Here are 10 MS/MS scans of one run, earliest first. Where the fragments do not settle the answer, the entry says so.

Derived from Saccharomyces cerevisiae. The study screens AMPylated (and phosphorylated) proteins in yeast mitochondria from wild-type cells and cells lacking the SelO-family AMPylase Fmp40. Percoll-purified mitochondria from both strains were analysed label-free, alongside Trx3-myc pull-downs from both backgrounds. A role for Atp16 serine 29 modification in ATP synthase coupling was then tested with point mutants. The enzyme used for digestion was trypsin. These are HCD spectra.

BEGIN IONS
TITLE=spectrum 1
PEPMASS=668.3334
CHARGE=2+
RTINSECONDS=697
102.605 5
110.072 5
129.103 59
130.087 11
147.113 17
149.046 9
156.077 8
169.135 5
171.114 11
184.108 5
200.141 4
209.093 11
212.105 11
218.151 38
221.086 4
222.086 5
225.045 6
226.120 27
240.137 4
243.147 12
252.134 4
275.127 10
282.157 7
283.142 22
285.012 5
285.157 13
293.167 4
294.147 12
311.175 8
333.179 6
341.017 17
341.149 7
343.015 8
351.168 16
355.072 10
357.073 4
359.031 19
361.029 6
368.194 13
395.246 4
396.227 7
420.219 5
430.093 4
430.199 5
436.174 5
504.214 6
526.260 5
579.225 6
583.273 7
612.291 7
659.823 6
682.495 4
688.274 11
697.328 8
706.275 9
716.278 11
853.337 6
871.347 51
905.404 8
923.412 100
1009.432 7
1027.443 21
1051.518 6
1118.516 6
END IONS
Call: LGNKPENYSDAK
Estimated probability: 0.99
Lower-ranked matches: none
Peaks accounted for:
m/z 129.103: y1-H2O
m/z 130.087: y1-NH3
m/z 147.113: y1
m/z 171.114: b2
m/z 200.141: y2-H2O
m/z 218.151: y2
m/z 285.157: b3
m/z 311.175: b6-H2O++
m/z 333.179: y3
m/z 341.149: PEN internal
m/z 368.194: b7-H2O++
m/z 395.246: b4-H2O
m/z 396.227: b4-NH3
m/z 504.214: PENY internal
m/z 526.260: y9++
m/z 583.273: y5
m/z 659.823: prec-NH3++
m/z 706.275: PENYSD internal
m/z 905.404: y8-H2O
m/z 923.412: y8
m/z 1051.518: y9
m/z 1118.516: b10

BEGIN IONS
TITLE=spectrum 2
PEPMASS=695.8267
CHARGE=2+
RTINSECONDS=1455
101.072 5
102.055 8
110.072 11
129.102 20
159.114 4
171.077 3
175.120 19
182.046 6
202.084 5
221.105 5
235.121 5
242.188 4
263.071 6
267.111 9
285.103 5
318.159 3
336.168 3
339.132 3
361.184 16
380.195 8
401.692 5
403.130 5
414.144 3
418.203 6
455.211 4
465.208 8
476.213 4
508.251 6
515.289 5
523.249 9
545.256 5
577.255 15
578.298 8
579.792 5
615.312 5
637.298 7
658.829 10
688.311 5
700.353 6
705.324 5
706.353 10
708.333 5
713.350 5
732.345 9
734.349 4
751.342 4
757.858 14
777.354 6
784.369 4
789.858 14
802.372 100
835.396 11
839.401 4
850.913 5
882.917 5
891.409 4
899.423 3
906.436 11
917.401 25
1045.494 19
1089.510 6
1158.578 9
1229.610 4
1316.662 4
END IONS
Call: no peptide assigned

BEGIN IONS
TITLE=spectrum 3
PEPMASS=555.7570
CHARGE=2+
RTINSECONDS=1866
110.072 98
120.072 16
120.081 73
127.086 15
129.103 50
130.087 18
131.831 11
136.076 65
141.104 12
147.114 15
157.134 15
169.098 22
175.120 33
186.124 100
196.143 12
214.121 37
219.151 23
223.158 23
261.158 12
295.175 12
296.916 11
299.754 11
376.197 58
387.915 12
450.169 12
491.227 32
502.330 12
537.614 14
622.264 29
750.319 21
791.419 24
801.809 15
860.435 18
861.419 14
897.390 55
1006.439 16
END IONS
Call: NVFQMN(+0.98)SNR
Estimated probability: 0.95
Lower-ranked matches: none
Peaks accounted for:
m/z 120.081: immonium F
m/z 175.120: y1
m/z 186.124: a2
m/z 214.121: b2
m/z 376.197: y3
m/z 491.227: y4
m/z 622.264: y5
m/z 750.319: y6
m/z 897.390: y7

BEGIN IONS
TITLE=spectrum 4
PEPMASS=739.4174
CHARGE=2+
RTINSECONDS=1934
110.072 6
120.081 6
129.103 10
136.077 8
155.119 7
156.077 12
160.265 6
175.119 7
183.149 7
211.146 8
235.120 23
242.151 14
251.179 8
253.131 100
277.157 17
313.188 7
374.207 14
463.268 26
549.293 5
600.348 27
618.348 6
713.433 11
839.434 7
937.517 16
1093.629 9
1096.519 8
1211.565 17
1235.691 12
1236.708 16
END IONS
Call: IQAAGVSHIPNLTR via the M+1 peak
Estimated probability: 0.90
Lower-ranked matches: none
Peaks accounted for:
m/z 110.072: immonium H
m/z 175.119: y1
m/z 242.151: b2
m/z 313.188: b3
m/z 600.348: y5
m/z 618.348: y12++
m/z 713.433: y6
m/z 937.517: y8
m/z 1235.691: y12

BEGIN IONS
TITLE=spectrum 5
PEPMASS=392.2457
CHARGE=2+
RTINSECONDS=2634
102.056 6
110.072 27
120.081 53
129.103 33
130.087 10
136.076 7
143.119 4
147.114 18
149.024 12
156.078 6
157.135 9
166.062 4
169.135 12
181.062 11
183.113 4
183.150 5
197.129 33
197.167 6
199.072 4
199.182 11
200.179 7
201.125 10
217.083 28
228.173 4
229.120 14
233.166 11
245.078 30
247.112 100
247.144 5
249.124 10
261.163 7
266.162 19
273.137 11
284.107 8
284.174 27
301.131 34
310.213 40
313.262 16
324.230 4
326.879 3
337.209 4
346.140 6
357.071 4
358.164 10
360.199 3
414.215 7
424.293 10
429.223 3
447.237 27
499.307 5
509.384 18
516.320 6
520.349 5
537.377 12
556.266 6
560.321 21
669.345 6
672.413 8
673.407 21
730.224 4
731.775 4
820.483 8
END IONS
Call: KVPVLPM
Estimated probability: 0.80
Lower-ranked matches: something else [0.20]
Peaks accounted for:
m/z 200.179: a2
m/z 228.173: b2
m/z 247.112: y2
m/z 360.199: y3
m/z 424.293: b4
m/z 509.384: a5
m/z 520.349: b5-NH3
m/z 537.377: b5

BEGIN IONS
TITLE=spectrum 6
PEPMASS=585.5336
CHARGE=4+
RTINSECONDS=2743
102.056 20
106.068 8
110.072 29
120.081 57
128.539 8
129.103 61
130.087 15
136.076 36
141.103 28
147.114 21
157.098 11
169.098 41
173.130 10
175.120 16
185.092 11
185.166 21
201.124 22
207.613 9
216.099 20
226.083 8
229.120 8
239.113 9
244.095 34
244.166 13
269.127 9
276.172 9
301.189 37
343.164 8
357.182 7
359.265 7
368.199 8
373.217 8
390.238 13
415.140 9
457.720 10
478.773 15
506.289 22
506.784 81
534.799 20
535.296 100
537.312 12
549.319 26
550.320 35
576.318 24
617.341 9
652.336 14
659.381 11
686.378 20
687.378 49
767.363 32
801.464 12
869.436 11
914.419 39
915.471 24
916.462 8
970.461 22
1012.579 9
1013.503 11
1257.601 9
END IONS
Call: NELKAPDSDINEVFN(+0.98)DFKDK
Estimated probability: 0.99
Lower-ranked matches: none
Peaks accounted for:
m/z 102.056: immonium E
m/z 120.081: immonium F
m/z 129.103: y1-H2O
m/z 130.087: y1-NH3
m/z 147.114: y1
m/z 216.099: a2
m/z 226.083: b2-H2O
m/z 244.095: b2
m/z 343.164: DIN internal
m/z 357.182: b3
m/z 390.238: y3
m/z 457.720: y7++
m/z 537.312: y4
m/z 652.336: y5
m/z 767.363: y6
m/z 970.461: b9
m/z 1013.503: y8

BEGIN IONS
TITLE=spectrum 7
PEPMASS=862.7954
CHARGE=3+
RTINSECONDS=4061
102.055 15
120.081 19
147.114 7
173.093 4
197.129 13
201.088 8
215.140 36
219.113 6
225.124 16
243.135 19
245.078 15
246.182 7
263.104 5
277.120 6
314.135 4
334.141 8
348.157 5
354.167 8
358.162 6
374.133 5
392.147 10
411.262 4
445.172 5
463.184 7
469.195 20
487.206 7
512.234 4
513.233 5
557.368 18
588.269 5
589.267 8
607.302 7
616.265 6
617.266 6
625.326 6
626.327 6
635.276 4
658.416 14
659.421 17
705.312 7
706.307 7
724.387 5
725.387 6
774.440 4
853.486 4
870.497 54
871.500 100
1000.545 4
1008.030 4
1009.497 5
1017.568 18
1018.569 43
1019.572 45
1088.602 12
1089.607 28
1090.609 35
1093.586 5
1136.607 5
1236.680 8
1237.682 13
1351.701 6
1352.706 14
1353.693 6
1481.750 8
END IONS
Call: AELSGLNTEVVGIEDIEKLEDRR via the M+1 peak
Estimated probability: 0.60
Lower-ranked matches: something else [0.40]
Peaks accounted for:
m/z 102.055: immonium E
m/z 173.093: a2
m/z 201.088: b2
m/z 1008.030: y17++
m/z 1136.607: y20++

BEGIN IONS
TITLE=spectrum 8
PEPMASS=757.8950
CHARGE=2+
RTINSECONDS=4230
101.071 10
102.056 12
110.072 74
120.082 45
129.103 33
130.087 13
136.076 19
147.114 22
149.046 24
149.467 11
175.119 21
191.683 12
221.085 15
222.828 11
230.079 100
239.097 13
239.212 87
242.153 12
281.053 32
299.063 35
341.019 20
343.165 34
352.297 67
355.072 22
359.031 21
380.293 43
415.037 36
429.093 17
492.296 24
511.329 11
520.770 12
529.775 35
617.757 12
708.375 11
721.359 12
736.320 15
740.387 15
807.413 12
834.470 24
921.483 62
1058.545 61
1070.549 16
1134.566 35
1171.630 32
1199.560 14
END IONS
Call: DNILHSLNDFIGR via the M+1 peak
Estimated probability: 0.99
Lower-ranked matches: none
Peaks accounted for:
m/z 110.072: immonium H
m/z 120.082: immonium F
m/z 175.119: y1
m/z 230.079: b2
m/z 343.165: b3
m/z 492.296: y4
m/z 520.770: y9-H2O++
m/z 529.775: y9++
m/z 921.483: y8
m/z 1058.545: y9
m/z 1171.630: y10

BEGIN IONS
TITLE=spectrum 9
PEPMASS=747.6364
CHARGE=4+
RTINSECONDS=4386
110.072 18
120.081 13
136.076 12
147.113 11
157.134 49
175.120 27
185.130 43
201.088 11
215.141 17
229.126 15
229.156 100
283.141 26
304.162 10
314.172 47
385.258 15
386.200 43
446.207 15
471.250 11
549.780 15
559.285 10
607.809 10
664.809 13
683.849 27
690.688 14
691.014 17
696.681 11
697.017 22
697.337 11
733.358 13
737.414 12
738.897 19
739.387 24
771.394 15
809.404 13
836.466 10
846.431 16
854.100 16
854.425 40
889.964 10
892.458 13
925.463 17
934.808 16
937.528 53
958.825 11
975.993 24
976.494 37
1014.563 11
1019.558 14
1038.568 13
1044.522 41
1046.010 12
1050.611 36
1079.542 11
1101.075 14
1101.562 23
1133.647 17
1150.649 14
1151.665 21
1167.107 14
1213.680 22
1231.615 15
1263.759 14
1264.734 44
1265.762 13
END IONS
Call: LAEIVEMIHTASLLHDDVIDHSDTRR via the M+1 peak
Estimated probability: 0.90
Lower-ranked matches: none
Peaks accounted for:
m/z 110.072: immonium H
m/z 157.134: a2
m/z 175.120: y1
m/z 185.130: b2
m/z 314.172: b3
m/z 386.200: y6++
m/z 471.250: EIVE internal
m/z 549.780: y9++
m/z 664.809: y11++
m/z 696.681: y18+++
m/z 697.017: y18+++ 13C
m/z 733.358: y12++
m/z 739.387: b20+++
m/z 771.394: y6
m/z 846.431: y14++
m/z 854.100: y22+++
m/z 889.964: y15++
m/z 925.463: y16++
m/z 934.808: y24+++
m/z 975.993: y17++
m/z 976.494: y17++ 13C
m/z 1044.522: y18++
m/z 1101.075: y19++

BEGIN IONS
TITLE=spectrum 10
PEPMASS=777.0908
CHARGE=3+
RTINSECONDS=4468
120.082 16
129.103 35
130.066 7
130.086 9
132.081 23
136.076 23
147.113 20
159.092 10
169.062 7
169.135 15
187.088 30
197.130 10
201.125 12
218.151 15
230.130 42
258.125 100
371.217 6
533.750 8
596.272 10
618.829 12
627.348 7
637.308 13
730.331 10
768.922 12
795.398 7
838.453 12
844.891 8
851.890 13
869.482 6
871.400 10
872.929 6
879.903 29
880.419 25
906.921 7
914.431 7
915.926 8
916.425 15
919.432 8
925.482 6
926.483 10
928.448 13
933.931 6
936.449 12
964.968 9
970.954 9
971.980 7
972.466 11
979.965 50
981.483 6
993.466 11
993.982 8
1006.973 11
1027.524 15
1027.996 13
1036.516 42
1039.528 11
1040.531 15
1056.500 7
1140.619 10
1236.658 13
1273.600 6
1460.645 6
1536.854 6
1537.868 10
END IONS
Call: KYNWSLPSVLLVYREEGFK via the M+1 peak
Estimated probability: 0.90
Lower-ranked matches: none
Peaks accounted for:
m/z 120.082: immonium F
m/z 129.103: y1-H2O
m/z 130.086: y1-NH3
m/z 136.076: immonium Y
m/z 147.113: y1
m/z 159.092: immonium W
m/z 618.829: y10-NH3++
m/z 627.348: y10++
m/z 768.922: y13++
m/z 928.448: y7
m/z 1027.524: y8
m/z 1140.619: y9
m/z 1236.658: y10-NH3
m/z 1536.854: y13
m/z 1537.868: y13 13C